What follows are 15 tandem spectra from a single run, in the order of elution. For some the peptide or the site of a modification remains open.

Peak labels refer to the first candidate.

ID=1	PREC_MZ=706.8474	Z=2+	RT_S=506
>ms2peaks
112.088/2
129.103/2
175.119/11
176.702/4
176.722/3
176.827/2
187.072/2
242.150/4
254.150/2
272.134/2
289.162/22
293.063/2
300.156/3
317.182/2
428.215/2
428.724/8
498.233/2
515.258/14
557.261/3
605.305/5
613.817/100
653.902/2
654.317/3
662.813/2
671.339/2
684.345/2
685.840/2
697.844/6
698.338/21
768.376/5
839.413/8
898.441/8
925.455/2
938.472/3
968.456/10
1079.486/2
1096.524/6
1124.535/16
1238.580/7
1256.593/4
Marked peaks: 613.817 [y10++]; 289.162 [y2+]; 698.338 [precursor-NH3++]; 1124.535 [b10+]; 515.258 [y4+]; 175.119 [y1+]; 968.456 [y8-NH3+]; 428.724 [y7++]; 839.413 [y7-NH3+]; 898.441 [b8+]; 1238.580 [b11+]; 1096.524 [y9-NH3+]; 697.844 [precursor-H2O++]; 605.305 [y10-NH3++]; 768.376 [y6-NH3+]; 242.150 [LQ internal]; 557.261 [b5+]; 300.156 [b3+]; 272.134 [y2-NH3+]; 498.233 [y4-NH3+]; 112.088 [R-NH3 immonium]; 428.215 [b4+]; 187.072 [b2+]; 662.813 [y11-NH3++]
ID: ADLQEANRPENR (99%)
Error: -0.1 ppm; Protein: Acid phosphatase type 7 (acp7, A5D6U8); Residues: 266-277

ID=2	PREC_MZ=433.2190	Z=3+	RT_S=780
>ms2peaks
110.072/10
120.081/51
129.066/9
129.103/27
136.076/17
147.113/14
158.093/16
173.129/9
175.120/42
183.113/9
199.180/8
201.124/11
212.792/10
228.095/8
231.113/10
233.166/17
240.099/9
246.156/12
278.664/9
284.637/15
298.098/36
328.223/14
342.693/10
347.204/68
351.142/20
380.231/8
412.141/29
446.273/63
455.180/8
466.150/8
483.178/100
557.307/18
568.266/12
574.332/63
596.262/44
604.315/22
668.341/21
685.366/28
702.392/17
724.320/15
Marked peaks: 483.178 [b4+]; 347.204 [y3+]; 574.332 [y5+]; 446.273 [y4+]; 596.262 [b5+]; 175.120 [y1+]; 298.098 [b2+]; 412.141 [b3+]; 685.366 [y6-NH3+]; 557.307 [y5-NH3+]; 702.392 [y6+]; 158.093 [y1-NH3+]; 724.320 [b6+]; 568.266 [a5+]; 246.156 [y2+]; 201.124 [VT internal]; 342.693 [y6-H2O++]; 110.072 [H immonium]; 183.113 [VT-H2O internal]; 173.129 [VT-CO internal]; 278.664 [y5-H2O++]; 466.150 [b4-NH3+]; 455.180 [a4+]
ID: C[Carbamidomethyl]HNALQQVTAR (99%)
Error: -0.4 ppm; Protein: glutamine--fructose-6-phosphate transaminase (isomerizing) (gfpt2, Q3S343); Residues: 602-612

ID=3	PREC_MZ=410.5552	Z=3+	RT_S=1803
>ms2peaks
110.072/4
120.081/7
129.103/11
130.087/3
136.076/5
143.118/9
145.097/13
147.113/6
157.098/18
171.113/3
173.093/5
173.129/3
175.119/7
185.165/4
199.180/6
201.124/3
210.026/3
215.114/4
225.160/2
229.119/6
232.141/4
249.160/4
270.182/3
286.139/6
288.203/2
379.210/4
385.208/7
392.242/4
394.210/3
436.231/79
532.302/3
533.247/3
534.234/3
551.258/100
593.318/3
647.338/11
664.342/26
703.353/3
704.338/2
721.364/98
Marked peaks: 129.103 [y1-H2O+]; 120.081 [F immonium]; 385.208 [y6-H2O++]; 147.113 [y1+]; 185.165 [a2+]; 110.072 [H immonium]; 394.210 [y6++]; 130.087 [y1-NH3+]
ID: VITEHDFQIK (60%)

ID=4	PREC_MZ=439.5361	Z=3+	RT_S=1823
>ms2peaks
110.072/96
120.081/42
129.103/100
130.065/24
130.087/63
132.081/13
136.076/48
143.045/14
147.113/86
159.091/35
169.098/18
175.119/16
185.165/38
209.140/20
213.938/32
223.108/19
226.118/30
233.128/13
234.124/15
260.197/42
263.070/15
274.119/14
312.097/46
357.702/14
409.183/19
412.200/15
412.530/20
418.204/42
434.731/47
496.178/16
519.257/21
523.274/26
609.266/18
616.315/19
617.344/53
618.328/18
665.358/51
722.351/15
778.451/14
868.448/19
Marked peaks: 129.103 [y1-H2O+]; 110.072 [H immonium]; 147.113 [y1+]; 130.087 [y1-NH3+]; 434.731 [y7++]; 260.197 [y2+]; 418.204 [precursor-CH4SO+++]; 159.091 [W immonium]; 519.257 [y8-NH3++]; 868.448 [y7+]; 496.178 [DENH internal]; 263.070 [b2+]
ID: M[Oxidation]DWDENHIIK (90%)
Error: -0.2 ppm; Protein: Tetraspanin (cd82a, F1Q6P4); Residues: 155-164

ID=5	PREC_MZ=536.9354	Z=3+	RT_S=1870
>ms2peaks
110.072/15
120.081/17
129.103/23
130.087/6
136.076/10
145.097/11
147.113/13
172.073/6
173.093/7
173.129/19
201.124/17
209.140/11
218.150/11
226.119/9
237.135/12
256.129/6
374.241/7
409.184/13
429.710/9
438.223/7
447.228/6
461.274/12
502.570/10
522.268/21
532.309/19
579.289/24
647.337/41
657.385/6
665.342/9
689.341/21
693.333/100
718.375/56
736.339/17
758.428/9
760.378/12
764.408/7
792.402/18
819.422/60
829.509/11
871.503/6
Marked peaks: 689.341 [y6+]; 736.339 [b7+]; 110.072 [H immonium]; 760.378 [y7+]
ID: AHNQDLGLAGSC[Carbamidomethyl]LPR (60%)
Likely interfering peptide: HVGDLGNVTADASGVAK (3+, m/z 537.61): 147.113 [y1+]; 218.150 [y2+]; 237.135 [b2+]; 374.241 [y4+]; 409.184 [b4+]; 461.274 [y5+]; 522.268 [b5+]; 532.309 [y6+]; 579.289 [b6+]; 647.337 [y7+]; 693.333 [b7+]; 718.375 [y8+]; 792.402 [b8+]; 819.422 [y9+]

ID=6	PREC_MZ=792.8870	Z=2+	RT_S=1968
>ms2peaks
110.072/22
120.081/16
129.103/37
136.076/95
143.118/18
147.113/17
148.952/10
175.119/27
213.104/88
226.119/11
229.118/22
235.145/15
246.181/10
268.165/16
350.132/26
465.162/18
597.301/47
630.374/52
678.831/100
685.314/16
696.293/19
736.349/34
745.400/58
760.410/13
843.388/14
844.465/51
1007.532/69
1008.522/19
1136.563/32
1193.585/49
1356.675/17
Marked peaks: 678.831 [y11++]; 136.076 [Y immonium]; 1007.532 [y8+]; 745.400 [y6+]; 630.374 [y5+]; 844.465 [y7+]; 1193.585 [y10+]; 597.301 [y10++]; 736.349 [y12++]; 1136.563 [y9+]; 175.119 [y1+]; 350.132 [YGE internal]; 229.118 [b2+]; 465.162 [DYGE internal]; 1356.675 [y11+]
ID: LDYGEYVDKNNVR (99%)
Error: +0.9 ppm; Protein: Single-stranded DNA-binding protein, mitochondrial (ssbp1, B8A5I7); Residues: 113-125

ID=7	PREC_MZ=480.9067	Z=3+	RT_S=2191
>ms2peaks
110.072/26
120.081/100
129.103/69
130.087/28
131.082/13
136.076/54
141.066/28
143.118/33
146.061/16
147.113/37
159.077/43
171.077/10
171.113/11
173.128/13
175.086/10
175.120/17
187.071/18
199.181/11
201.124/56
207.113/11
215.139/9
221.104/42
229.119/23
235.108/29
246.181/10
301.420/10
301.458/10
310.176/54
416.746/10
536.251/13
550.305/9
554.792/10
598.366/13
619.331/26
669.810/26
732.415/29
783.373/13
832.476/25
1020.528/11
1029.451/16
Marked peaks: 120.081 [F immonium]; 129.103 [y1-H2O+]; 159.077 [a2+]; 147.113 [y1+]; 130.087 [y1-NH3+]; 832.476 [y7+]; 187.071 [b2+]; 1020.528 [y9+]; 246.181 [y2+]; 416.746 [y7++]
ID: ADFSGMTEEVKVK (90%)
Error: +1.1 ppm; Protein: Alpha-1-antitrypsin precursor (serpina1, Q5SPJ4); Residues: 352-364

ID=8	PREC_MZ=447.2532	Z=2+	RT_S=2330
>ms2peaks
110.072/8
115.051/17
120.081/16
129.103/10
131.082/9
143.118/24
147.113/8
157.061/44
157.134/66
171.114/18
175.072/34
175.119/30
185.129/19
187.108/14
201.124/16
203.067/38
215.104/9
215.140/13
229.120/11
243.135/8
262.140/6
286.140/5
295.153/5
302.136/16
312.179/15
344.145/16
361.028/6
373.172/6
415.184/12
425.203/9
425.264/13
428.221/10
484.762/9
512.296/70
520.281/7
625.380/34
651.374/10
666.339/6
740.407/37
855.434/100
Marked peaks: 215.140 [a2+]; 651.374 [y5+]; 129.103 [y1-H2O+]; 425.203 [y3+]; 243.135 [b2+]; 147.113 [y1+]; 520.281 [y4-H2O+]; 262.140 [y2+]
ID: LELLYDK (85%)
Error: +1.4 ppm
Likely interfering peptide: SDVAIDDISLHR (3+, m/z 447.57): 175.119 [y1+]; 203.067 [b2+]; 302.136 [b3+]; 312.179 [y2+]; 373.172 [b4+]; 425.264 [y3+]; 512.296 [y4+]; 625.380 [y5+]; 740.407 [y6+]; 855.434 [y7+]

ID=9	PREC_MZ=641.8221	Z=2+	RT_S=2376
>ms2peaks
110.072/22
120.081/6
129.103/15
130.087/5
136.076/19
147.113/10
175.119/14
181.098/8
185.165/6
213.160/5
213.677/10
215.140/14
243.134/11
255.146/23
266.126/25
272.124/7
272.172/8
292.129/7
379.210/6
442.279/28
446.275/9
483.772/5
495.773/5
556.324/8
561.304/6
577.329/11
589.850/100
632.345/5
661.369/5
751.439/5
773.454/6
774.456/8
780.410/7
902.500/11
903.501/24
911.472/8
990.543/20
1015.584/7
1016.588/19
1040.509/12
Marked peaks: 136.076 [Y immonium]; 129.103 [y1-H2O+]; 215.140 [a2+]; 1040.509 [y8+]; 243.134 [b2+]; 147.113 [y1+]; 911.472 [y7+]; 130.087 [y1-NH3+]; 751.439 [y6+]
ID: LEEC[Carbamidomethyl]YSQIIK (90%)
Error: +1.7 ppm; Protein: Aminopeptidase B (rnpep, Q6DGD8); Residues: 536-545

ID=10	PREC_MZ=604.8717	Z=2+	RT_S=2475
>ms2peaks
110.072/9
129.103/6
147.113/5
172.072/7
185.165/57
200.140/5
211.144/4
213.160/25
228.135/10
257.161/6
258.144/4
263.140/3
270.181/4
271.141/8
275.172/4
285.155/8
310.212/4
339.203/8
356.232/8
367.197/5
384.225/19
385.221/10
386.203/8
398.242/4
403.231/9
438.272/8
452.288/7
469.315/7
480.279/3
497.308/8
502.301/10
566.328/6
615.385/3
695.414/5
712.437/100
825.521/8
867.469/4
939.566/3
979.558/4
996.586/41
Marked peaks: 712.437 [y6+]; 185.165 [a2+]; 996.586 [y9+]; 213.160 [b2+]; 384.225 [b4+]; 502.301 [y4+]; 385.221 [y3-H2O+]; 228.135 [NI internal]; 403.231 [y3+]; 825.521 [y7+]; 271.141 [VGN internal]; 386.203 [y3-NH3+]; 285.155 [GNI internal]; 356.232 [a4+]; 497.308 [b5+]; 438.272 [NIPL internal]; 469.315 [a5+]; 172.072 [GN internal]; 129.103 [y1-H2O+]; 257.161 [y2-H2O+]; 566.328 [PLVQQ internal]; 200.140 [NI-CO internal]; 367.197 [b4-NH3+]; 147.113 [y1+]; 695.414 [y6-NH3+]; 275.172 [y2+]; 979.558 [y9-NH3+]; 310.212 [PLV internal]; 258.144 [y2-NH3+]; 211.144 [IP internal]; 270.181 [b3+]; 615.385 [y5+]; 480.279 [b5-NH3+]; 939.566 [y8+]
ID: LVGNIPLVQQK (99%)
Error: -0.0 ppm; Protein: Collagen alpha-6(VI) chain isoform X1 (LOC100535278, A0AC58H351); Residues: 586-596

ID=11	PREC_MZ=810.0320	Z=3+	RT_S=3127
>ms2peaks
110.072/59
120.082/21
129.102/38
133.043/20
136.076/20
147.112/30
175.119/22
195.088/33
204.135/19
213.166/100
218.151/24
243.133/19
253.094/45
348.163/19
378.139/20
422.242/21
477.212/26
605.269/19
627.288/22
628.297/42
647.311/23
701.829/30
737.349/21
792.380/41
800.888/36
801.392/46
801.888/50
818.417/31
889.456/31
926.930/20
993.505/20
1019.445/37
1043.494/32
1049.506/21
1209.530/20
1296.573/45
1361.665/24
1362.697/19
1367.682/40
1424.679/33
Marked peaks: 801.392 [y8-NH3+]; 1296.573 [y12+]; 129.102 [y1-H2O+]; 1019.445 [b9+]; 818.417 [y8+]; 889.456 [y9+]; 147.112 [y1+]; 1049.506 [y10+]; 1209.530 [y11+]; 133.043 [C(cam) immonium]; 605.269 [y11++]
ID: ATNSEKDC[Carbamidomethyl]ILSC[Carbamidomethyl]C[Carbamidomethyl]AEDVSAGLK (90%)
Error: +1.1 ppm; Protein: MANSC domain-containing protein 1 isoform X1 (mansc1, A0A8M2BGF9); Residues: 55-76

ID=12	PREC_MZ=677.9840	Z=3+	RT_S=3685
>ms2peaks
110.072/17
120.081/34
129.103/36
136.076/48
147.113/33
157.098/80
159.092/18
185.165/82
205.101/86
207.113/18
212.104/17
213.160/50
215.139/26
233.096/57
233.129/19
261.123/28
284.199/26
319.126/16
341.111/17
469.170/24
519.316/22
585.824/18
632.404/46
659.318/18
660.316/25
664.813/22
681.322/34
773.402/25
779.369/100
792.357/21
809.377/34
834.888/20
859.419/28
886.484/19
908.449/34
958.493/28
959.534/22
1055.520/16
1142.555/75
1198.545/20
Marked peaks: 779.369 [y12++]; 205.101 [a2+]; 233.096 [b2+]; 136.076 [Y immonium]; 129.103 [y1-H2O+]; 147.113 [y1+]; 1198.545 [y9+]; 834.888 [y13-H2O++]
ID: TMLEPYVQEYKDQMEK (90%)
Error: -1.3 ppm; Protein: Apolipoprotein A-Ib (apoa1b, A0A0R4IKF0); Residues: 199-214
Likely interfering peptide: VLSFVQSFQDGK (2+, m/z 677.85): 213.160 [b2+]; 681.322 [y6+]; 809.377 [y7+]; 908.449 [y8+]; 1055.520 [y9+]; 1142.555 [y10+]

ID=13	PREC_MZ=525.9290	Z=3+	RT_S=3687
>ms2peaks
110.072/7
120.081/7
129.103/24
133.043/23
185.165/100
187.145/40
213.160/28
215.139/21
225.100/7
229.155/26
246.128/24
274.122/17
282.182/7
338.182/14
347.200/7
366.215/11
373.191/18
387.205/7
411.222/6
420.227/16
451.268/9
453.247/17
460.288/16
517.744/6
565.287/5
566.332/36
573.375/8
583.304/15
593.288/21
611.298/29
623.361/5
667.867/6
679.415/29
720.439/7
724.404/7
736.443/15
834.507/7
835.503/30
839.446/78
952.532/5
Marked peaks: 133.043 [C(cam) immonium]; 110.072 [H immonium]; 517.744 [y9++]; 565.287 [y10-H2O++]
ID: EWLITAAHC[Carbamidomethyl]VYGR (60%)

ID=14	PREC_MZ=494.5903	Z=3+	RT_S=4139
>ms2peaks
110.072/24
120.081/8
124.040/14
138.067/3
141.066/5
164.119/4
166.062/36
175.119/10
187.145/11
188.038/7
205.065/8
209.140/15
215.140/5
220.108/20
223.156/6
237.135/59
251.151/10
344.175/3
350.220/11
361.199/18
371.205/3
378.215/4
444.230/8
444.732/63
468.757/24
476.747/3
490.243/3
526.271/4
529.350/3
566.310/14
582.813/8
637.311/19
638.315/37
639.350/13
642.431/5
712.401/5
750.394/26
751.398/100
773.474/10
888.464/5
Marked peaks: 468.757 [y7++]; 566.310 [y4+]; 639.350 [y10++]; 175.119 [y1+]; 205.065 [b2+]; 582.813 [y9++]; 120.081 [F immonium]; 141.066 [b2-CH4SO+]; 526.271 [y8++]
ID: GM[Oxidation]ILDVRDPFFR (90%)
Error: -0.4 ppm; Protein: Cholesterol 24-hydroxylase (cyp46a1.1, Q504G3); Residues: 226-237

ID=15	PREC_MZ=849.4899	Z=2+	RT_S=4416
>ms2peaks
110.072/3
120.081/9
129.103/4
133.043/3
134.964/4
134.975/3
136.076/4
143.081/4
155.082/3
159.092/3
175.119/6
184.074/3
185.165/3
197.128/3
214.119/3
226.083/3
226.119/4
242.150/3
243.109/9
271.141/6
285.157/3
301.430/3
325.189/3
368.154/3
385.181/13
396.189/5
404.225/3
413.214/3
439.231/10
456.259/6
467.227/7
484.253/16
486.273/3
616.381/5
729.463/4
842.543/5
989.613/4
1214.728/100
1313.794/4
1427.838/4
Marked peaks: 1214.728 [y11+]; 484.253 [b5+]; 385.181 [b4+]; 439.231 [QNVP internal]; 243.109 [QN internal]; 120.081 [F immonium]; 467.227 [b5-NH3+]; 456.259 [a5+]; 271.141 [b3+]; 175.119 [y1+]; 616.381 [y6+]; 842.543 [y8+]; 989.613 [y9+]; 729.463 [y7+]; 143.081 [b2+]; 1313.794 [y12+]; 226.119 [PQ internal]; 1427.838 [y13+]; 404.225 [y4+]; 325.189 [VPQ internal]; 214.119 [NV internal]; 413.214 [AQNV internal]; 197.128 [VP internal]; 368.154 [b4-NH3+]; 486.273 [PQFL internal]
ID: AAQNVPQFLIVLTAGR (99%)
Error: +1.7 ppm; Protein: Uncharacterized protein col6a3 isoform X1 (col6a3, A0AC58GGD6); Residues: 739-754

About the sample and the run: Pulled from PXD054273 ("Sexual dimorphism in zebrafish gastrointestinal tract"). The biological material was derived from Danio rerio. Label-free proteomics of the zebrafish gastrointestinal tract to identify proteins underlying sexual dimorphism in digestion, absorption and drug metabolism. Sample details: material: gastrointestinal tract. Proteolysis: trypsin. Spectra from Q Exactive HF, fragmentation method HCD.